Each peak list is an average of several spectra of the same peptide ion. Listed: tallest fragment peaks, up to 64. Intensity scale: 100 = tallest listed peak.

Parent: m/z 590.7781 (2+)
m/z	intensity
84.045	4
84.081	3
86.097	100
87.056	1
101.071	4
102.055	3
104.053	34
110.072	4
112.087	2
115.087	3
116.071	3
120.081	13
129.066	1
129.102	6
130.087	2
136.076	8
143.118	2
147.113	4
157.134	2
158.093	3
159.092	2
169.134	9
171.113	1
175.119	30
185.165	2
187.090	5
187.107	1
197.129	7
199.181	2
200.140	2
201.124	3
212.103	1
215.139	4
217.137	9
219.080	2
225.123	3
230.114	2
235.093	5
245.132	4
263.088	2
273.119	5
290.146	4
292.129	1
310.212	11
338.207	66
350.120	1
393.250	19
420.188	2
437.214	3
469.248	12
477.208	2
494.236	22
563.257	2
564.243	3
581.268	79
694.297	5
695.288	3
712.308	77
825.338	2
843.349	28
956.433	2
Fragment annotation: y1 = 175.119 | y2 = 290.146 | y3 = 437.214 | y4 = 494.236 | y5 = 581.268 | y6 = 712.308 | y7 = 843.349 | y8 = 956.433 | b2 = 225.123 | b3 = 338.207 | b4 = 469.248 | y1-NH3 = 158.093 | y2-NH3 = 273.119 | y3-NH3 = 420.188 | y4-NH3 = 477.208 | y5-H2O = 563.257 | y5-NH3 = 564.243 | y6-H2O = 694.297 | y6-NH3 = 695.288 | y7-H2O = 825.338 | a1 = 84.045 | a2 = 197.129 | a3 = 310.212 | int. LM-CO = 217.137 | int. MS = 219.080 | int. MM-CO = 235.093 | int. LM = 245.132 | int. MM = 263.088 | int. SGF = 292.129 | int. MMS = 350.120 | imm L/I = 86.097 | imm M = 104.053 | imm R-NH3 = 112.087 | imm F = 120.081
Matches:
- Q[-17.0265]LLMMSGFDR: 0.99
PTMs: cyclisation to pyroglutamate on Q1
Elemental formula: C51H81N13O15S2
Theoretical neutral mass: 1179.5417 Da
Share of listed intensity explained: 85%
Protein match: Aspartate--tRNA ligase (aspS, P21889)
Organism: Escherichia coli

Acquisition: Biological source: Escherichia coli. Fragmentation: HCD.